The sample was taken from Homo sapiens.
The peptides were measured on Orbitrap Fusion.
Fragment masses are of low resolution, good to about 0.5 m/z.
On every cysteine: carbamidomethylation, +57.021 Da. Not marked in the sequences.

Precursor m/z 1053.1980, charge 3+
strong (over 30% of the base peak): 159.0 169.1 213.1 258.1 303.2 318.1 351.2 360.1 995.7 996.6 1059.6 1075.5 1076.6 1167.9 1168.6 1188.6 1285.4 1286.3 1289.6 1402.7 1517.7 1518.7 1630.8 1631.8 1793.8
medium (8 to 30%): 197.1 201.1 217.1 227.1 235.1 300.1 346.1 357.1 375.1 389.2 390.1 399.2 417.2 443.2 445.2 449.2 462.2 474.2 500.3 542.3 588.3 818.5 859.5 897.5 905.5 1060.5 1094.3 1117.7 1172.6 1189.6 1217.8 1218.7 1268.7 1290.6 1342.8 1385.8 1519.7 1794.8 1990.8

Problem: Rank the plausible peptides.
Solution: SAVMSFTVTDEPVYIDLTLSENK(+8)EEPVK(+8)
How sure: 0.99

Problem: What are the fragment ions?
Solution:
351.2 y3
859.5 y7
1075.5 y9
1188.6 y10
1289.6 y11
1402.7 y12
1517.7 y13
1630.8 y14
1793.8 y15
897.5 y15^2+
995.7 y17^2+
1117.7 y19^2+
1167.9 y20^2+
1217.8 y21^2+
159.0 b2
258.1 b3
389.2 b4
462.2 y4-18
1076.6 y9 iso1
1189.6 y10 iso1
1290.6 y11 iso1
1518.7 y13 iso1
1631.8 y14 iso1
1794.8 y15 iso1

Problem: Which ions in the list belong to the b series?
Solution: b2, b3 and b4.

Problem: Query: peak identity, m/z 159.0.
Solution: m/z: 159.0 | Ion: b2 | Description: the first 2 residues (SA), charge 1+

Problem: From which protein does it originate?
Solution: WD repeat-containing protein 43 (WDR43, Q15061), residues 259 to 286.

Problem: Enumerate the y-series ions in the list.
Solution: y3, y7, y9, y10, y11, y12, y13, y14, y15, y17, y19, y20 and y21.